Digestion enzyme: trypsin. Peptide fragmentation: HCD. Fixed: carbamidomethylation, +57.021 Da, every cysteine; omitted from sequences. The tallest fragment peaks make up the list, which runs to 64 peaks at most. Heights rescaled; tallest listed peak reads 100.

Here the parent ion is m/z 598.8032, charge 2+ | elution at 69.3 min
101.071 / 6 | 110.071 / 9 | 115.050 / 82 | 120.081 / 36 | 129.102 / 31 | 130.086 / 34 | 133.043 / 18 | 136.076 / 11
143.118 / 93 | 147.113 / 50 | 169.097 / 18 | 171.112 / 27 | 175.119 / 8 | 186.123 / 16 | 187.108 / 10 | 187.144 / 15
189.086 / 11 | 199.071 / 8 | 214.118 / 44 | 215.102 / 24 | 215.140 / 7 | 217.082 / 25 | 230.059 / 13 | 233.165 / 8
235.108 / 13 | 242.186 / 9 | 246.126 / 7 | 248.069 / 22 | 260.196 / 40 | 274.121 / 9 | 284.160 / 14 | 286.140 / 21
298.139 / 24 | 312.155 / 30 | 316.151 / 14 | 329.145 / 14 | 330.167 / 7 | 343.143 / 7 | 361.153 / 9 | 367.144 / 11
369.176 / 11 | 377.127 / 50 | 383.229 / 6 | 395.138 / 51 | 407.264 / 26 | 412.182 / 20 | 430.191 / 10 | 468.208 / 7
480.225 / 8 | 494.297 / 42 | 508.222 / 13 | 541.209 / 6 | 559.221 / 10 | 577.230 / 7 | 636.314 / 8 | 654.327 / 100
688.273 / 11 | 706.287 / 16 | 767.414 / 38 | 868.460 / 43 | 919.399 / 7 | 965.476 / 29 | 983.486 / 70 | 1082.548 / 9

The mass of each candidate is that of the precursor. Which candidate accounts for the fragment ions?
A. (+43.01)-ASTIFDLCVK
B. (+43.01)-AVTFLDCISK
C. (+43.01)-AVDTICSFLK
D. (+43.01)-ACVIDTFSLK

Answer: C
Match counts for b and y ions: 3 for A, 5 for B, 13 for C and 5 for D.

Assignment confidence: very high, 99%
Peak identities: 115.050 b1 | 120.081 imm F | 129.102 y1-H2O | 130.086 y1-NH3 | 133.043 imm C(cam) | 147.113 y1 | 186.123 a2 | 187.108 VD-CO internal | 187.144 TI-CO internal | 189.086 DT-CO internal | 199.071 DT-H2O internal | 214.118 b2 | 215.102 VD internal | 215.140 TI internal | 217.082 DT internal | 230.059 CS-H2O internal | 235.108 SF internal | 242.186 y2-H2O | 246.126 IC-CO internal | 248.069 CS internal | 260.196 y2 | 274.121 IC internal | 298.139 VDT-H2O internal | 312.155 DTI-H2O internal | 316.151 VDT internal | 329.145 b3 | 330.167 DTI internal | 343.143 ICS-H2O internal | 361.153 ICS internal | 377.127 CSF-H2O internal | 395.138 CSF internal | 407.264 y3 | 412.182 b4-H2O | 430.191 b4 | 494.297 y4 | 508.222 ICSF internal | 636.314 y5-H2O | 654.327 y5 | 767.414 y6 | 868.460 y7 | 919.399 b8-H2O | 965.476 y8-H2O | 983.486 y8 | 1082.548 y9